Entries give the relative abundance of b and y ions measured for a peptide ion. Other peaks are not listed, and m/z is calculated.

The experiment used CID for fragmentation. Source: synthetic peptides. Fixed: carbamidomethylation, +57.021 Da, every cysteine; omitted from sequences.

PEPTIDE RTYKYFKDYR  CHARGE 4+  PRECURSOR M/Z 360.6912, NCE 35
169.595   1 (y2^2+)
175.119   23 (y1)
183.776   1 (b4^3+)
194.440   1 (y4^3+)
211.113   1 (b3^2+)
227.108   11 (y3^2+)
238.131   1 (b5^3+)
243.462   1 (y5^3+)
258.156   17 (b2)
275.161   6 (b4^2+)
291.156   5 (y4^2+)
297.817   22 (y6^3+)
329.852   12 (b7^3+)
338.182   94 (y2)
340.515   8 (y7^3+)
356.692   1 (b5^2+)
364.690   7 (y5^2+)
368.194   19 (b8^3+)
394.870   5 (y8^3+)
421.219   46 (b3)
422.549   16 (b9^3+)
428.552   7 (y9^3+)
430.227   21 (b6^2+)
446.222   100 (y6^2+)
453.209   50 (y3)
494.274   18 (b7^2+)
510.269   7 (y7^2+)
549.314   20 (b4)
581.304   13 (y4)
591.801   1 (y8^2+)
633.319   1 (b9^2+)
642.325   1 (y9^2+)
712.378   1 (b5)
728.373   3 (y5)
859.446   1 (b6)
891.436   1 (y6)

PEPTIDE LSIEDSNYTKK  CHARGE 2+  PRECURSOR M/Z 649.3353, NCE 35
201.123   4 (b2)
275.208   3 (y2)
314.207   1 (b3)
327.184   1 (y5^2+)
370.701   1 (y6^2+)
376.255   6 (y3)
428.214   3 (y7^2+)
443.250   3 (b4)
492.735   12 (y8^2+)
539.319   5 (y4)
549.277   100 (y9^2+)
558.277   7 (b5)
576.283   1 (b10^2+)
592.793   81 (y10^2+)
653.362   2 (y5)
740.394   40 (y6)
759.352   1 (b7)
855.421   57 (y7)
922.415   2 (b8)
984.463   60 (y8)
1023.463   2 (b9)
1097.547   18 (y9)
1151.558   3 (b10)
1184.579   5 (y10)

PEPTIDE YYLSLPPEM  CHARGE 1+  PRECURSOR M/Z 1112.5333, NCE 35
327.134   1 (b2)
376.154   5 (y3)
440.218   1 (b3)
473.206   100 (y4)
527.250   1 (b4)
586.291   4 (y5)
640.334   1 (b5)
673.323   1 (y6)
737.387   1 (b6)
786.407   1 (y7)
834.440   2 (b7)
949.470   1 (y8)
963.482   5 (b8)

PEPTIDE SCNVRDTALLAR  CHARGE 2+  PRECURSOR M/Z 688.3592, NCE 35
246.156   6 (y2)
248.070   14 (b2)
359.240   6 (y3)
362.113   6 (b3)
380.222   1 (y7^2+)
417.182   1 (b7^2+)
452.701   4 (b8^2+)
458.272   2 (y8^2+)
461.181   5 (b4)
472.324   8 (y4)
507.806   10 (y9^2+)
543.361   14 (y5)
564.828   18 (y10^2+)
565.785   21 (b10^2+)
601.303   34 (b11^2+)
617.282   17 (b5)
644.409   100 (y6)
732.309   62 (b6)
759.436   34 (y7)
833.357   6 (b7)
904.394   16 (b8)
915.537   1 (y8)
1014.605   1 (y9)
1017.478   33 (b9)
1128.648   3 (y10)
1130.562   34 (b10)
1201.599   35 (b11)

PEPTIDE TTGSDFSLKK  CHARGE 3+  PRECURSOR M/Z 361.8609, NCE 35
147.113   1 (y1)
203.103   12 (b2)
238.166   1 (y4^2+)
260.124   1 (b3)
275.208   1 (y2)
311.700   27 (y5^2+)
347.156   1 (b4)
369.213   1 (y6^2+)
388.292   1 (y3)
412.729   2 (y7^2+)
441.240   100 (y8^2+)
462.183   3 (b5)
469.235   1 (b9^2+)
475.324   1 (y4)
491.764   11 (y9^2+)
609.251   1 (b6)
622.392   1 (y5)
696.284   1 (b7)
737.419   1 (y6)
809.368   1 (b8)
824.451   1 (y7)

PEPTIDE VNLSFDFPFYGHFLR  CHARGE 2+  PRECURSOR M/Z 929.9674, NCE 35
288.203   1 (y2)
327.203   2 (b3)
414.235   2 (b4)
435.271   6 (y3)
470.245   1 (y7^2+)
518.772   3 (y8^2+)
561.303   3 (b5)
572.330   7 (y4)
592.306   4 (y9^2+)
629.352   23 (y5)
649.819   1 (y10^2+)
676.330   13 (b6)
723.354   7 (y11^2+)
766.870   16 (y12^2+)
792.415   11 (y6)
823.398   39 (b7)
823.412   39 (y13^2+)
842.912   1 (b14^2+)
880.433   9 (y14^2+)
939.484   7 (y7)
1036.536   100 (y8)
1067.520   3 (b9)
1183.605   54 (y9)
1230.583   4 (b10)
1287.604   3 (b11)
1298.632   29 (y10)
1424.663   6 (b12)
1445.700   14 (y11)
1532.732   9 (y12)
1571.732   2 (b13)
1645.816   2 (y13)
1684.816   7 (b14)

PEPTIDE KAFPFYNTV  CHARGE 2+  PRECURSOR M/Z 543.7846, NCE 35
200.139   4 (b2)
219.134   9 (y2)
296.168   1 (b5^2+)
333.177   13 (y3)
347.208   70 (b3)
377.700   1 (b6^2+)
434.721   2 (b7^2+)
444.261   6 (b4)
485.245   100 (b8^2+)
496.240   8 (y4)
591.329   16 (b5)
643.309   4 (y5)
740.361   90 (y6)
754.392   35 (b6)
868.435   20 (b7)
887.430   7 (y7)
958.467   1 (y8)
969.483   27 (b8)

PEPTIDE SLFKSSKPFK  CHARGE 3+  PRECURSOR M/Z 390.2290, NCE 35
147.113   2 (y1)
196.121   2 (y3^2+)
201.123   14 (b2)
238.647   1 (b4^2+)
260.168   1 (y4^2+)
282.163   1 (b5^2+)
294.181   3 (y2)
325.679   1 (b6^2+)
347.200   2 (y6^2+)
348.192   1 (b3)
411.248   6 (y7^2+)
438.253   1 (b8^2+)
476.287   30 (b4)
484.782   100 (y8^2+)
511.787   2 (b9^2+)
519.329   1 (y4)
541.324   9 (y9^2+)
563.319   1 (b5)
606.361   1 (y5)
650.351   1 (b6)
693.393   11 (y6)
778.446   1 (b7)
821.488   1 (y7)

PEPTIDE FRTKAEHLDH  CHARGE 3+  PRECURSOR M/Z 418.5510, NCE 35
136.055   1 (y2^2+)
156.077   26 (y1)
203.116   1 (b3^2+)
261.127   21 (y4^2+)
267.163   2 (b4^2+)
271.104   7 (y2)
302.682   6 (b5^2+)
304.177   4 (b2)
325.648   2 (y5^2+)
361.167   12 (y6^2+)
367.203   9 (b6^2+)
384.188   16 (y3)
405.224   3 (b3)
425.214   1 (y7^2+)
435.733   29 (b7^2+)
475.738   4 (y8^2+)
492.275   14 (b8^2+)
521.247   13 (y4)
533.319   10 (b4)
549.788   100 (b9^2+)
553.789   1 (y9^2+)
604.357   3 (b5)
650.289   2 (y5)
721.326   2 (y6)
733.399   8 (b6)

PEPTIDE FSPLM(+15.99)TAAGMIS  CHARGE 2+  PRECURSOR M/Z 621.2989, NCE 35
219.134   15 (y2)
235.108   1 (b2)
332.160   1 (b3)
350.174   3 (y3)
407.196   24 (y4)
445.245   6 (b4)
478.233   32 (y5)
549.270   34 (y6)
592.280   50 (b5)
650.318   37 (y7)
693.328   13 (b6)
764.365   36 (b7)
797.353   11 (y8)
835.402   61 (b8)
892.423   13 (b9)
910.437   1 (y9)
1007.490   6 (y10)
1023.464   100 (b10)
1094.522   3 (y11)
1136.548   3 (b11)

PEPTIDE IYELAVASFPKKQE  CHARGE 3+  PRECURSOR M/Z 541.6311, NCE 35
266.658   1 (y4^2+)
276.119   1 (y2)
277.155   13 (b2)
315.184   1 (y5^2+)
388.719   2 (y6^2+)
404.214   1 (y3)
406.197   5 (b3)
432.235   1 (y7^2+)
467.753   3 (y8^2+)
517.287   5 (y9^2+)
519.281   2 (b4)
532.309   1 (y4)
552.806   10 (y10^2+)
590.318   1 (b5)
609.348   19 (y11^2+)
629.362   2 (y5)
673.869   92 (y12^2+)
674.387   100 (b12^2+)
689.387   1 (b6)
738.417   1 (b13^2+)
755.401   49 (y13^2+)
760.424   1 (b7)
776.430   1 (y6)
847.456   1 (b8)
863.462   1 (y7)
934.499   1 (y8)
994.524   1 (b9)
1033.568   1 (y9)
1104.605   1 (y10)
1217.689   1 (y11)

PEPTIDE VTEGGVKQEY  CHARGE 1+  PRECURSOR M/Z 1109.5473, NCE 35
387.187   3 (b4)
439.182   12 (y3)
444.209   14 (b5)
543.277   76 (b6)
567.277   100 (y4)
666.346   16 (y5)
671.372   36 (b7)
723.367   14 (y6)
780.389   57 (y7)
799.431   79 (b8)
909.431   15 (y8)
928.473   88 (b9)
1010.479   7 (y9)